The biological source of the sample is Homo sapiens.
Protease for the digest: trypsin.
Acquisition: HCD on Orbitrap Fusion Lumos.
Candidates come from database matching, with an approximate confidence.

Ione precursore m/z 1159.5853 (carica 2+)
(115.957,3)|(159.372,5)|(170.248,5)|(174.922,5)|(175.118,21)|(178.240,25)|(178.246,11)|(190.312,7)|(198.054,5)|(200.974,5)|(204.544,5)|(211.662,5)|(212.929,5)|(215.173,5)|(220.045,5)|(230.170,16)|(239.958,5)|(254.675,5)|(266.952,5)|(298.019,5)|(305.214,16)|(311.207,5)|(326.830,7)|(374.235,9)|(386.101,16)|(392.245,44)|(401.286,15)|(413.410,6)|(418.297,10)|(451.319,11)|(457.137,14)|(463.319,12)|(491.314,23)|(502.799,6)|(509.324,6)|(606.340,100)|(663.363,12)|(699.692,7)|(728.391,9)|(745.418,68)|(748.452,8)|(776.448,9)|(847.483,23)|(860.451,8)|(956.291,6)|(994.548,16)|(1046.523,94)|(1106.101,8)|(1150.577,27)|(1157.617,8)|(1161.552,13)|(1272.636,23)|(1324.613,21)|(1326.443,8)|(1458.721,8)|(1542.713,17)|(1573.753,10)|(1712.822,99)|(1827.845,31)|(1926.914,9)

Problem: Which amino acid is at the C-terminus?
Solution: Arginine, i.e. R.

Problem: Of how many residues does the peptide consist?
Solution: Number of residues: 17.

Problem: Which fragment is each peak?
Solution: {"175.12": "y1+ +R", "401.29": "y3+ +LI", "745.42": "y6+ +NTE", "860.45": "y7+ +D", "1046.52": "y8+ +W", "1161.55": "y9+ +D", "1324.61": "y10+ +Y", "1542.71": "y12+ +AF", "1712.82": "y14+ +GL", "1827.85": "y15+ +N[+0.9840]", "1926.91": "y16+ +V", "392.25": "b1+ +[+304.2071]-S", "491.31": "b2+ +V", "606.34": "b3+ +N[+0.9840]", "663.36": "b4+ +G", "776.45": "b5+ +L", "847.48": "b6+ +A", "994.55": "b7+ +F", "1157.62": "b8+ +Y", "1272.64": "b9+ +D", "1458.72": "b10+ +W", "1573.75": "b11+ +D", "728.39": "y6-NH3+", "463.32": "a2+", "748.45": "a5+", "1150.58": "precursor-H2O++", "305.21": "tag ion"}

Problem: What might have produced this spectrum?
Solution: [+304.2071]-SVN[+0.9840]GLAFYDWDNTELIR
Certainty: high, 99%

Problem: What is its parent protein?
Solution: Coatomer subunit beta' (COPB2, P35606), residues 443 to 459.